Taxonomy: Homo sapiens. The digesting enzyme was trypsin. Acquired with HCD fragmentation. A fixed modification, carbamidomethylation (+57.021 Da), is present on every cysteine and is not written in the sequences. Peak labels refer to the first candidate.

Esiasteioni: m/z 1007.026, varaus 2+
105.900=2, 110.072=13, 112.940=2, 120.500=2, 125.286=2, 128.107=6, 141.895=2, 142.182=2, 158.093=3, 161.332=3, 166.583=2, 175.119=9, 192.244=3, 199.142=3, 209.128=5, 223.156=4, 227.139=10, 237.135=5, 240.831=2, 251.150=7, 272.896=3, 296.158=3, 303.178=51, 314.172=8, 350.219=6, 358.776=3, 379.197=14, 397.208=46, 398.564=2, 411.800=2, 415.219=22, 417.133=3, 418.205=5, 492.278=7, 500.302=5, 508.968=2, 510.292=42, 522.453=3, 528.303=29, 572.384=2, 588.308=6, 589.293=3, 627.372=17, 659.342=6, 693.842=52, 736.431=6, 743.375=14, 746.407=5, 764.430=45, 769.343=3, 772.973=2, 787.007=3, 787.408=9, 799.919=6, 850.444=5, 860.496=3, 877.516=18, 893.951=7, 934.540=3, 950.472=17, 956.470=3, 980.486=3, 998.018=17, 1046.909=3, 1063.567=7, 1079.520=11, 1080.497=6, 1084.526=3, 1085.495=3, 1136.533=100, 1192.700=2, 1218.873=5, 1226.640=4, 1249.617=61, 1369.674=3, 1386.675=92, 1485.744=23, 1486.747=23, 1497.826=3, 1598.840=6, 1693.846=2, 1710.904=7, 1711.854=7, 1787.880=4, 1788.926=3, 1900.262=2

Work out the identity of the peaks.
y1: 175.119
y3: 303.178
y4: 418.205
y6: 588.308
y7: 659.342
y8: 787.408
y9: 950.472
y10: 1079.520
y11: 1136.533
y12: 1249.617
y13: 1386.675
y13^2: 693.842
y14: 1485.744
y14^2: 743.375
y15: 1598.840
y15^2: 799.919
y16^2: 850.444
y17^2: 893.951
b2: 227.139
b3: 314.172
b4: 415.219
b5: 528.303
b6: 627.372
b7: 764.430
b8: 877.516
b9: 934.540
b11: 1226.640
y1-17: 158.093
b2-18: 209.128
b3-18: 296.158
b4-18: 397.208
b5-18: 510.292
b16-17: 1693.846
a1: 128.107
a2: 199.142
a7: 736.431
p-18^2: 998.018
int. HL-28: 223.156
int. VH: 237.135
int. HL: 251.150
int. LVH: 350.219
Imm-H: 110.072
y14 iso1: 1486.747

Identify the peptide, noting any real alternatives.
* (+42.01)-LASTLVHLGEYQAAVDGAR	near certain